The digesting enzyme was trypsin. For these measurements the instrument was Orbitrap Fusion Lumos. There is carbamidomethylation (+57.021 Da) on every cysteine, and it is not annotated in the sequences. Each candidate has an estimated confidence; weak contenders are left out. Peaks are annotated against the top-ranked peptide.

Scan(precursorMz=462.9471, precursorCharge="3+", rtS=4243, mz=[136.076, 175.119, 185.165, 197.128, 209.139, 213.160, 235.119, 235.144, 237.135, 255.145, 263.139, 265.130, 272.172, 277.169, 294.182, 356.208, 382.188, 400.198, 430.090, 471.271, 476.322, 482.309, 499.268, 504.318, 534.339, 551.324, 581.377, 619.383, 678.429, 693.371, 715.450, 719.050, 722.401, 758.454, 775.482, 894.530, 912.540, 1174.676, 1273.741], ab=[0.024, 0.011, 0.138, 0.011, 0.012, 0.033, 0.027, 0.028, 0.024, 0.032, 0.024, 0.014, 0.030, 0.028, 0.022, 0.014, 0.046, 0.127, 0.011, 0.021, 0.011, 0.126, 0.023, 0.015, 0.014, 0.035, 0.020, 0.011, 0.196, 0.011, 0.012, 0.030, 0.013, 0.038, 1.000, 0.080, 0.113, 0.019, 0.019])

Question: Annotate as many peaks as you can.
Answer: y1 +R = 175.119, y2 +P = 272.172, y4 +PI = 482.309, y5 +V = 581.377, y6 +P = 678.429, y7 +P = 775.482, y8 +H = 912.540, y10 +YV = 1174.676, y11 +V = 1273.741, b2 +IV = 213.160, y2-NH3 = 255.145, y7-NH3 = 758.454, a2 = 185.165, internal-PV = 197.128, internal-VH-CO = 209.139, internal-HP = 235.119, internal-VY-CO = 235.144, internal-VH = 237.135, internal-VY = 263.139, internal-PPV = 294.182, internal-YVH = 400.198, internal-VYVH = 499.268, internal-PPVPI = 504.318, Y immonium = 136.076

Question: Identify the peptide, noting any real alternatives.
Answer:
  IVYVHPPVPIPR (0.99)

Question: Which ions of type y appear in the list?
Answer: y1, y2, y4, y5, y6, y7, y8, y10 and y11.

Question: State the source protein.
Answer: Uncharacterized protein (g.1235, A0A1B6H1B5, Cuerna arida), residues 8 to 19.

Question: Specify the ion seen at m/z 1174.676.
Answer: At m/z 1174.676 the ion is y10, which denotes the last 10 residues (YVHPPVPIPR), charge 1+.

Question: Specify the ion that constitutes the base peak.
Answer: The ion y7 gives the peak at m/z 775.482; it corresponds to the last 7 residues (PPVPIPR), charge 1+.